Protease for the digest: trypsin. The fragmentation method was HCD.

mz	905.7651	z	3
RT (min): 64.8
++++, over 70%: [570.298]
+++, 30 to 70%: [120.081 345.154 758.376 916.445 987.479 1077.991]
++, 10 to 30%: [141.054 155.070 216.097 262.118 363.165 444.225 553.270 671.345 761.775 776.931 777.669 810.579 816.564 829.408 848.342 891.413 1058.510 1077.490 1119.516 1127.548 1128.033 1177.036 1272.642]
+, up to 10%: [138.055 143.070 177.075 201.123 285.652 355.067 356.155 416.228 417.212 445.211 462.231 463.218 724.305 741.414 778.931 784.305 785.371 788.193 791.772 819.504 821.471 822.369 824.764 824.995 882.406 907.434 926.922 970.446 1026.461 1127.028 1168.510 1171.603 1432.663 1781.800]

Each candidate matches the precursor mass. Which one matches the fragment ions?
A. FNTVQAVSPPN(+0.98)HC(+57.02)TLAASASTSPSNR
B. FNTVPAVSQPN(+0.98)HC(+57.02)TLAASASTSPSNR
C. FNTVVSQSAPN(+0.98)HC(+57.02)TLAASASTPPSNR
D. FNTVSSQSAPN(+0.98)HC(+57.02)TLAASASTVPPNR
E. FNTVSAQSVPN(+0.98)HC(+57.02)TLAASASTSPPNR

FNTVVSQSAPN(+0.98)HC(+57.02)TLAASASTPPSNR (C).

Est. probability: 99%
Fragment matches: y5 = 570.298, y5 2+ = 285.652, y6 = 671.345, y7 = 758.376, y8 = 829.408, y9 = 916.445, y10 = 987.479, y11 = 1058.510, y12 = 1171.603, y13 = 1272.642, y14 = 1432.663, y15 2+ = 785.371, y17 = 1781.800, y17 2+ = 891.413, y18 2+ = 926.922, y19 2+ = 970.446, y21 2+ = 1077.991, b2 = 262.118, b3 = 363.165, b4 = 462.231, y5-NH3 = 553.270, y17-H2O 2+ = 882.406, b3-H2O = 345.154, b4-H2O = 444.225, b4-NH3 = 445.211, int(TV) = 201.123, int(NT) = 216.097, int(PN(+0.98)HC(+57.02)TL) = 724.305, Imm-F = 120.081